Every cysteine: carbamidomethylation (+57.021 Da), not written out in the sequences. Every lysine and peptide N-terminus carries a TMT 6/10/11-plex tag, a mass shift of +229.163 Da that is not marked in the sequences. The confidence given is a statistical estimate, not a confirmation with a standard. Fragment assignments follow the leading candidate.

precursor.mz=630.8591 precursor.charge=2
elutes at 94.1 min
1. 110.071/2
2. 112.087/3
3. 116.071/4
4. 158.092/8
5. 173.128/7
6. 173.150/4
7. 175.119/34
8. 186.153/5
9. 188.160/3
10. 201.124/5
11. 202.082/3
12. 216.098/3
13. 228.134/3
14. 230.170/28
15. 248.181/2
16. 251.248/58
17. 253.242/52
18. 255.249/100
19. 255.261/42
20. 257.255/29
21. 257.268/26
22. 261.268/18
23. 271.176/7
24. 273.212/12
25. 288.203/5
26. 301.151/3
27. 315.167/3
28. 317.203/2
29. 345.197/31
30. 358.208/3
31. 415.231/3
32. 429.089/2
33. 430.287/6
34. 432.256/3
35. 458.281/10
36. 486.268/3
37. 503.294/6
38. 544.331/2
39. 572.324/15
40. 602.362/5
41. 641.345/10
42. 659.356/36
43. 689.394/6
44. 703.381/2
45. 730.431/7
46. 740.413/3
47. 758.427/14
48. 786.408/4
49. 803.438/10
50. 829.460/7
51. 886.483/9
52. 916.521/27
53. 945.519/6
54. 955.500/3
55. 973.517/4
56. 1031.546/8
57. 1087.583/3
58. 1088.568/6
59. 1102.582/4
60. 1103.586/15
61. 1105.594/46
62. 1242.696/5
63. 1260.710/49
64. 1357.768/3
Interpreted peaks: y1 (175.119), y2 (288.203), y4 (432.256), y5 (503.294), y6 (602.362), y7 (689.394), y8 (803.438), y9 (916.521), b1 (345.197), b2 (458.281), b3 (572.324), b4 (659.356), b5 (758.427), b6 (829.460), b7 (886.483), b8 (973.517), y1-NH3 (158.092), y2-NH3 (271.176), y3-NH3 (358.208), y4-NH3 (415.231), y5-NH3 (486.268), y8-NH3 (786.408), b4-H2O (641.345), b5-H2O (740.413), b8-H2O (955.500), a1 (317.203), a2 (430.287), a3 (544.331), a5 (730.431), a8 (945.519), p (1260.710), internal AGS (216.098), internal VAG (228.134), internal NSV (301.151), internal INS (315.167), immonium R-NH3 (112.087), tag ion (230.170)
Candidates: {"DINSVAGSLR": "very strong"}
Formula: C50[13C]4H94N15[15N]O18
Theoretical neutral mass: 1259.7037 Da
Matched intensity: 45%
Bond coverage: 9 of 9
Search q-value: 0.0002
Taxon: Cyprinodon variegatus
Precursor neutral mass: 1259.704 Da
Residues the ladder does not order: none

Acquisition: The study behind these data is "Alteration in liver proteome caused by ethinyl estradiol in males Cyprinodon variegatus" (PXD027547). This sample is of Cyprinodon variegatus origin. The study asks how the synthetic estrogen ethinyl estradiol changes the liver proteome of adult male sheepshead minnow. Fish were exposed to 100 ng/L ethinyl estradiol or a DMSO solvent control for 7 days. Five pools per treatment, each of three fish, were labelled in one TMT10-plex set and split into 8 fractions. Sample details: run type: fraction series; material: liver; sex: male; TMT mix: 5 ethinyl estradiol 100 ng/L pools and 5 solvent control (DMSO) pools; time: 7 days exposure. Proteins were digested with trypsin. The peptides were measured on LTQ Orbitrap Elite.